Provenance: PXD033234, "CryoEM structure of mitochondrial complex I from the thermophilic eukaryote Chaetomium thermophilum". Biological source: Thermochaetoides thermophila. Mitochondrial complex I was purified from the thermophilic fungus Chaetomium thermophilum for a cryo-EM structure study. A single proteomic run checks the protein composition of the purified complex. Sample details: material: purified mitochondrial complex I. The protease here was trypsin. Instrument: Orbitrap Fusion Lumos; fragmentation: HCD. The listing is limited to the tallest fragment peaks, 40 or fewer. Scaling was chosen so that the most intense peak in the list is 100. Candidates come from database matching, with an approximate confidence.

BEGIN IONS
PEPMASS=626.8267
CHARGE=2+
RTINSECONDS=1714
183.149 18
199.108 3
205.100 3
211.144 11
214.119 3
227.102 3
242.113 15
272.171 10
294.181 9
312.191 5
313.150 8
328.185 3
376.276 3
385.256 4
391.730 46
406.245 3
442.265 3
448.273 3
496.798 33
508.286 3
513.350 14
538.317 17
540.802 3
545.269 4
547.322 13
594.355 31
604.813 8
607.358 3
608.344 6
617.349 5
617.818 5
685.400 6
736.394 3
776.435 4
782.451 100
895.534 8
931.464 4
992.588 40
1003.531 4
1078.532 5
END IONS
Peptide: TMQREVSVFR, probability 0.90
Formula: C53H89N17O16S
Bonds covered: 5 of 9
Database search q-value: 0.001
Protein: Succinate dehydrogenase [ubiquinone] flavoprotein subunit, mitochondrial (CTHT_0057970, G0SCP6)
Residues: 520-529
Organism: Chaetomium thermophilum
Observed mass: 1251.639 Da
Order not fixed by the main ion series: T1-R4, S7-V8
Peak labels: a2+ at 205.10; y4+ at 508.29; y5+ at 607.36; p-H2O++ at 617.82; y6+ at 736.39; b8+ at 931.46; y8-NH3+ at 1003.53; b9+ at 1078.53